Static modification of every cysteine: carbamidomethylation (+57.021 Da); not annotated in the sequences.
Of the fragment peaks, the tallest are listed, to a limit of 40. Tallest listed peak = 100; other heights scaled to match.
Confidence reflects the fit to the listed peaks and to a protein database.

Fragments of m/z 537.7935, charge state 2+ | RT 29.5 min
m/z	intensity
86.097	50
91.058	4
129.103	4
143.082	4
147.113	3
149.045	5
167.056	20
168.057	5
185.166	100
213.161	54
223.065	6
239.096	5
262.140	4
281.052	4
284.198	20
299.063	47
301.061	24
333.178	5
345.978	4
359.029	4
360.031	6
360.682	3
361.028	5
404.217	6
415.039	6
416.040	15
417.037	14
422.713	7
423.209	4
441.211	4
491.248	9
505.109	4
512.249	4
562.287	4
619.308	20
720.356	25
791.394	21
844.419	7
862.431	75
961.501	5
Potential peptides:
#1 LVAATGASAADK (likely)
#2 IVAATGASAADK (long shot)
These differ only by I and L, which have the same mass.
Peaks accounted for, assuming the first: 86.10 = immonium L/I, 129.10 = y1-H2O, 143.08 = internal-AA, 147.11 = y1, 185.17 = a2, 213.16 = b2, 262.14 = y2, 284.20 = b3, 333.18 = y3, 360.68 = y8^2+, 404.22 = y4, 422.71 = y10-H2O^2+, 423.21 = y10-NH3^2+, 491.25 = y5, 562.29 = y6, 619.31 = y7, 720.36 = y8, 791.39 = y9, 844.42 = y10-H2O, 862.43 = y10, 961.50 = y11

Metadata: The sample was digested using trypsin. Tandem mass spectra were obtained on Q Exactive.